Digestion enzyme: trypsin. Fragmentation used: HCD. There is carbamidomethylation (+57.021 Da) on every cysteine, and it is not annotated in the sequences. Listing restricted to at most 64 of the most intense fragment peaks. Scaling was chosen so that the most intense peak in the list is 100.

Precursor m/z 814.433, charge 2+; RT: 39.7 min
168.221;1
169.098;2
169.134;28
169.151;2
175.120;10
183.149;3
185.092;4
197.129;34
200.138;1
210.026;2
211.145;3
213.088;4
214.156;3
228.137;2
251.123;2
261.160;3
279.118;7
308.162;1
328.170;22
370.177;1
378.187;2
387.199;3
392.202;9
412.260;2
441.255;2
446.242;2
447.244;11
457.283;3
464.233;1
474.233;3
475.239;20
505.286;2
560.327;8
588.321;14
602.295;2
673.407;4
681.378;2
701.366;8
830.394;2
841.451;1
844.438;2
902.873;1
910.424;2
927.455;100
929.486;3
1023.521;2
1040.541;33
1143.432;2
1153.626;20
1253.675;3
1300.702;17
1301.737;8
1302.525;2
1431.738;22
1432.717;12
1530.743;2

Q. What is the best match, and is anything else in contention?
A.
  PVMFLLPEVQSPDR 99%

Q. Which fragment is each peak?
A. 169.13 [a2], 175.12 [y1], 183.15 [internal LP-CO], 185.09 [internal SP], 197.13 [b2], 200.14 [internal VQ-CO], 211.15 [internal LP], 213.09 [internal PD], 228.14 [internal VQ], 251.12 [internal MF-CO], 261.16 [internal FL], 279.12 [internal MF], 328.17 [b3], 370.18 [y3-NH3], 378.19 [internal VMF], 387.20 [y3], 392.20 [internal MFL], 447.24 [a4], 464.23 [y8++], 474.23 [y4], 475.24 [b4], 505.29 [internal MFLL], 560.33 [a5], 588.32 [b5], 602.30 [y5], 701.37 [y6], 910.42 [y8-NH3], 927.46 [y8], 1023.52 [y9-NH3], 1040.54 [y9], 1153.63 [y10], 1300.70 [y11], 1431.74 [y12]

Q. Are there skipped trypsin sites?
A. Zero missed sites.

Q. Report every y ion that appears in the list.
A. y1, y3, y4, y5, y6, y8, y9, y10, y11 and y12.